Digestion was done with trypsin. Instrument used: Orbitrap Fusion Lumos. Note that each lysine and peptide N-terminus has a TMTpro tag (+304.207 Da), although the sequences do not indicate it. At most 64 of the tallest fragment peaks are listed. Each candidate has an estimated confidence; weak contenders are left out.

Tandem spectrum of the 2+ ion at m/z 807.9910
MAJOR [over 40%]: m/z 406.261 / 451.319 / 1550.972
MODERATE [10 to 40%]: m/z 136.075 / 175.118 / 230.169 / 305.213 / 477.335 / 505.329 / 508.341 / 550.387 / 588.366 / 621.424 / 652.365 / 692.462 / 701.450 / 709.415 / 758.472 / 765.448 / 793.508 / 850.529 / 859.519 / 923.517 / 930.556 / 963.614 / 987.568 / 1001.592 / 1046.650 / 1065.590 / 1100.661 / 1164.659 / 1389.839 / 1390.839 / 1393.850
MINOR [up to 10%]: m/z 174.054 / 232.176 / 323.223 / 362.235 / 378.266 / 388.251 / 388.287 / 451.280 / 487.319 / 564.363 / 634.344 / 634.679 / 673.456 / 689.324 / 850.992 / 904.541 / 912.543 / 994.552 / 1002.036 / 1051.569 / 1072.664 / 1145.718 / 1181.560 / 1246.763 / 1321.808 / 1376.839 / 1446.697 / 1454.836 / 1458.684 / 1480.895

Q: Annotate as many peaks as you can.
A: 305.213 = whole tag; 378.266 = a1; 388.251 = y5-H2O²⁺; 406.261 = b1; 451.319 = y1; 477.335 = a2; 487.319 = b2-H2O; 505.329 = b2; 550.387 = y2; 588.366 = b3-CH4SO; 621.424 = y3; 652.365 = b3; 692.462 = y4; 701.450 = b4-CH4SO; 758.472 = b5-CH4SO; 765.448 = b4; 793.508 = y5; 850.529 = y6; 859.519 = b6-CH4SO; 923.517 = b6; 930.556 = b7-CH4SO; 963.614 = y7; 994.552 = b7; 1001.592 = b8-CH4SO; 1046.650 = y8-CH4SO; 1065.590 = b8; 1100.661 = b9-CH4SO; 1145.718 = y9-CH4SO; 1164.659 = b9

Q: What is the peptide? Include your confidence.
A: {"TVM(+15.99)LGTAAVK": 0.99}

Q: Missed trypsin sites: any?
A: None were missed.

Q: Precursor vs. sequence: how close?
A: The m/z should be 807.9909 in theory, so the error is +0.2 ppm.

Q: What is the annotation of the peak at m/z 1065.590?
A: Peak m/z 1065.590 -> b8: the first 8 residues (TVMLGTAA), charge 1+.